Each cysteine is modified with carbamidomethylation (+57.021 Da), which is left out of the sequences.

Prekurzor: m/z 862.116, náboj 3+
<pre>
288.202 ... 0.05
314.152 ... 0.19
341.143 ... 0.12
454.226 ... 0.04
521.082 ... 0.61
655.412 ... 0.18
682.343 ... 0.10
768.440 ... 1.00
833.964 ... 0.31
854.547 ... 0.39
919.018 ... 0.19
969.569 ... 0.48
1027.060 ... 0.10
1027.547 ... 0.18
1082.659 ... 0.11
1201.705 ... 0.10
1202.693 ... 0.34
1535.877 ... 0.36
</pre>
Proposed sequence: LSMAESEGLMPQDLIN[Deamidated]AKPVAAAVK
P(correct): 90%
Elemental formula: C112H190N28O37S2
Calculated monoisotopic mass: 2583.3288 Da
Bonds covered: 8 of 24
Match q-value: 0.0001
Source protein: DNA-directed RNA polymerase subunit beta (rpoB, Q88QP2)
Location: 484-508
Residues the ladder does not order: L1-E5, S6-E7, G8-L9, P11-L14, A17-K18, P19-K25
Explained peaks: 655.41 (y_7), 854.55 (y_9), 969.57 (y_10), 1082.66 (y_11), 1535.88 (y_15), 768.44 (y_15++), 833.96 (y_16++), 919.02 (y_18++), 1027.06 (y_20++), 314.15 (b_3-H2O), 341.14 (internal-PQD), 454.23 (internal-PQDL), 682.34 (internal-PQDLIN[Deamidated])

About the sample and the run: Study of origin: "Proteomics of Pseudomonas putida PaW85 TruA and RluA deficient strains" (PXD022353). In terms of species, the sample is from Pseudomonas putida KT2440. The sample: strain: PaW85 (KT2440 isogenic); material: whole cells; genotype: truA deletion; medium: M9 glucose + casamino acids; time: mid-log phase. The peptides result from digestion with trypsin. Spectra from LTQ Orbitrap XL.